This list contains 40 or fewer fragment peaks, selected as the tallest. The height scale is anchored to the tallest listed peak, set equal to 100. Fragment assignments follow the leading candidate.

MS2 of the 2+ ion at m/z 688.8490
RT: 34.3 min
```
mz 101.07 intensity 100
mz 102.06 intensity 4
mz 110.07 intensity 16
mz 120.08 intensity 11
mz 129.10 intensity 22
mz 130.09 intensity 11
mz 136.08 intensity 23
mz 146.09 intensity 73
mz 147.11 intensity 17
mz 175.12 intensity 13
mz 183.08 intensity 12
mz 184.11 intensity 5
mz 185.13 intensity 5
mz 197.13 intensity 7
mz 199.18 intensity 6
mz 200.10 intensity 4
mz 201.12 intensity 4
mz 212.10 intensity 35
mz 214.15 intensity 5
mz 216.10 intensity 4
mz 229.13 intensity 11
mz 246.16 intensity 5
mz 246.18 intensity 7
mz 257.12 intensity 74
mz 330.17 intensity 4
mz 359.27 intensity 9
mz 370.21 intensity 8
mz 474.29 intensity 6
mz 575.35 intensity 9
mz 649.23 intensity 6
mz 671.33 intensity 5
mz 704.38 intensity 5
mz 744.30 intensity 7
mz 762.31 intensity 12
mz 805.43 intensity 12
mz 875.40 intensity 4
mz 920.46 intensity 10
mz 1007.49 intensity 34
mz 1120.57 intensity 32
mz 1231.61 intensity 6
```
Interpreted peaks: {"y1": 147.11, "y2": 246.18, "y3": 359.27, "y4": 474.29, "y5": 575.35, "y6": 704.38, "y7": 805.43, "y8": 920.46, "y9": 1007.49, "y10": 1120.57, "b2": 257.12, "b3": 370.21, "y1-18": 129.10, "y1-17": 130.09, "y11-17": 1231.61, "a1": 101.07, "a2": 229.13, "int LS": 201.12, "int TDL": 330.17, "imm. E": 102.06}
Candidate peptides:
- (cam)-AQLSDTETDLVK, probability 0.70

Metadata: The material is from Phaeodactylum tricornutum. Sample details: material: cells. The protease here was trypsin. Instrument: Q Exactive Plus.